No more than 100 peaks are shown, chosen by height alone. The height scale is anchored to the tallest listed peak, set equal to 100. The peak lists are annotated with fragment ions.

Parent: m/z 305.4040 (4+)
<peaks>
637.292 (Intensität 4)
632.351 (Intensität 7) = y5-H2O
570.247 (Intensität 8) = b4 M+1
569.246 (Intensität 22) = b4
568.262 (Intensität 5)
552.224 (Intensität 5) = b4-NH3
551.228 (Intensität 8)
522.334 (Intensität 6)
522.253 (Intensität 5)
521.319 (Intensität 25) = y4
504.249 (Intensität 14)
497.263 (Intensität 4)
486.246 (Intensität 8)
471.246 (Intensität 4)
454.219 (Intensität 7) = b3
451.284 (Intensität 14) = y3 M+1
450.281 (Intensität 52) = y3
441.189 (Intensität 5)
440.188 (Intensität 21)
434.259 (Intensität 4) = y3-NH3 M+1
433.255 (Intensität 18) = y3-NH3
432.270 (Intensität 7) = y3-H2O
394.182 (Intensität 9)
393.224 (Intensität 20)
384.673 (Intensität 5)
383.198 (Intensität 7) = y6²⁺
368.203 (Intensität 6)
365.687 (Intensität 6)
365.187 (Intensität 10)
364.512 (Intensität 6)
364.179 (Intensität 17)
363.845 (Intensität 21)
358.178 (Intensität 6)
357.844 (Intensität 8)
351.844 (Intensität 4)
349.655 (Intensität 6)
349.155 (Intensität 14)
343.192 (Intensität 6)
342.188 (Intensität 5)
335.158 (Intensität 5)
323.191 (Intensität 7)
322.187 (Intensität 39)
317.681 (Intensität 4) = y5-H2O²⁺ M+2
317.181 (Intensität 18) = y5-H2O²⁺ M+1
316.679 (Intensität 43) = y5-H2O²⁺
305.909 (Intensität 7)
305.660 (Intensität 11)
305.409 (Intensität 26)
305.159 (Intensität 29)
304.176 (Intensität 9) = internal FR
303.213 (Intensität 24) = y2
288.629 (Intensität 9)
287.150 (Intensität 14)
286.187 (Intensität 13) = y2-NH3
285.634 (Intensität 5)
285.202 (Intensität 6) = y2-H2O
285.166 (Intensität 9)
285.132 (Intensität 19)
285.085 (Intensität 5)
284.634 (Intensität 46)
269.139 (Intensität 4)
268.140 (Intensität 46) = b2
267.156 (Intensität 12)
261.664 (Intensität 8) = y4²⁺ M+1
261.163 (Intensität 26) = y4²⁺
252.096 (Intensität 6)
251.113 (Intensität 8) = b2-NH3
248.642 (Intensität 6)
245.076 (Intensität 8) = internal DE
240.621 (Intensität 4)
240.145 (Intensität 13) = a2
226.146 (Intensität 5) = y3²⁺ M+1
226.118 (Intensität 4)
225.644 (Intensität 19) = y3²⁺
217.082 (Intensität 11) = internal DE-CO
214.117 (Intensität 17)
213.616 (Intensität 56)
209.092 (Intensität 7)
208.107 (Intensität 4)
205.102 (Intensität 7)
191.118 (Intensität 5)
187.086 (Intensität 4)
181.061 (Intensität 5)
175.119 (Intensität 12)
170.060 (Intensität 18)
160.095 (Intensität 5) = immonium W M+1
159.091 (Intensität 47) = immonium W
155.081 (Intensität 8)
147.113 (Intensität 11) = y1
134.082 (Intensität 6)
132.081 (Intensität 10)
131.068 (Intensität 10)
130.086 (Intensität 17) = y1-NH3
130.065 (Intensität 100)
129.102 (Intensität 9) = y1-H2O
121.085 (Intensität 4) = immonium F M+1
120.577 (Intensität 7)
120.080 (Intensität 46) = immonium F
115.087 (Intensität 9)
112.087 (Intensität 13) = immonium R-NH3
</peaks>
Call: (pyro)-QRWDEAFRK
Confidence in the match: almost certain
Modifications: cyclisation to pyroglutamate on the N-terminus
Chemical formula: C55H79N17O15
Theoretical neutral mass: 1217.5942 Da
Intensity explained: 43%
Taxon: Homo sapiens
Neutral mass: 1217.587 Da
Residues the ladder does not order: Q1-R2

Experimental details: The specimen is from Homo sapiens. The peptides result from digestion with trypsin. Fragmentation technique: HCD.